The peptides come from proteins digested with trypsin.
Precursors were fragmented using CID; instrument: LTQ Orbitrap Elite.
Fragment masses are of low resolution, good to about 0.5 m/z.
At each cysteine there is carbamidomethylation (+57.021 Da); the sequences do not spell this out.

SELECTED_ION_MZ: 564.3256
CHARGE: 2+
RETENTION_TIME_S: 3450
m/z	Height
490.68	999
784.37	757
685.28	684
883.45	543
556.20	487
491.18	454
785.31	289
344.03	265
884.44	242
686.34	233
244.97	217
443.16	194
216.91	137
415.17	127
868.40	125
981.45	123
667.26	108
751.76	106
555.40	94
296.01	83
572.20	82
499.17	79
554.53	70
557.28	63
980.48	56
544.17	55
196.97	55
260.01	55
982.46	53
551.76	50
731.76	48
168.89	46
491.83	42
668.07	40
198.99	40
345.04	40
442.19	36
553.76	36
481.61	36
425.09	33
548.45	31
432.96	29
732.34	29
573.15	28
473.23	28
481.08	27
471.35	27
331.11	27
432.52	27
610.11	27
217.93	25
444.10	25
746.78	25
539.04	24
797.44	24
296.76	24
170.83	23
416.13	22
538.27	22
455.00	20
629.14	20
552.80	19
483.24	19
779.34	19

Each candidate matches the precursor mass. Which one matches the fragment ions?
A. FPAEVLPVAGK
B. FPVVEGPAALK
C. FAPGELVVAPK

B, sequence FPVVEGPAALK. Looking at matched b and y ions, we get 8 for A, 18 for B and 5 for C.

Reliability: 99%
Peaks accounted for: y10(2+) at 490.68, y8 at 784.37, y7 at 685.28, y9 at 883.45, y6 at 556.20, y8 13C at 785.31, b3 at 344.03, y9 13C at 884.44, y7 13C at 686.34, b2 at 244.97, b4 at 443.16, a2 at 216.91, a4 at 415.17, b9 at 868.40, b10 at 981.45, y7-H2O at 667.26, precursor-H2O(2+) at 555.40, b5 at 572.20, y5 at 499.17, y6 13C at 557.28, y10 at 980.48, y2 at 260.01, b10 13C at 982.46, y7-H2O 13C at 668.07, y9(2+) at 442.19, b4-H2O at 425.09, b5 13C at 573.15, y3 at 331.11, b4 13C at 444.10, b8 at 797.44, y6-H2O at 538.27, b6 at 629.14, b8-H2O at 779.34